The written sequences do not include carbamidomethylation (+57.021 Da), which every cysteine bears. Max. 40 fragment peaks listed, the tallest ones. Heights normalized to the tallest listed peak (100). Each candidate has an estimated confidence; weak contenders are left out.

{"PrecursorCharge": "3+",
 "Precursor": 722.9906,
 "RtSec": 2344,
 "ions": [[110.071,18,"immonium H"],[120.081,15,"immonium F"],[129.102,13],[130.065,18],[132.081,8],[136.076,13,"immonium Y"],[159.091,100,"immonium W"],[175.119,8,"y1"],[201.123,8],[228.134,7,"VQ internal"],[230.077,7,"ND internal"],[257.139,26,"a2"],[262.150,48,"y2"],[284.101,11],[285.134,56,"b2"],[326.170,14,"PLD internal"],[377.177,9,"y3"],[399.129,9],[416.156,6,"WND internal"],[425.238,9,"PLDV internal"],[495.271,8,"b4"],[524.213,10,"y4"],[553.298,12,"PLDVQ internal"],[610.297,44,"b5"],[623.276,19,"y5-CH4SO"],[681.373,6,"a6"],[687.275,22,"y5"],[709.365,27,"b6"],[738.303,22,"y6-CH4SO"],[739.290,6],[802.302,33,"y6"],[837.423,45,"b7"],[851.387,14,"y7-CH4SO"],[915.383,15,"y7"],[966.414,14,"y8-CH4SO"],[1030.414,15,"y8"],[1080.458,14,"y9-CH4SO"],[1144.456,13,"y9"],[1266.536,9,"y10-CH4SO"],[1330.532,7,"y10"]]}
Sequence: HFPLDVQWNDLDYM[+15.9949]DSR
Est. probability: 99%
Molecular formula: C96H135N25O31S; Precursor mass error: +1.1 ppm; Matched intensity: 90%; Protein: Lysosomal alpha-glucosidase (GAA, P10253); Location: 395-411; Species: Homo sapiens

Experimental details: Species sampled: Homo sapiens. Conditions of this sample: material: urine; clinical group: healthy; extract: protein fraction (ultrafiltration retentate, digested); fraction: fraction 6; method: LC-MS/MS, Q Exactive. The method of fragmentation was HCD.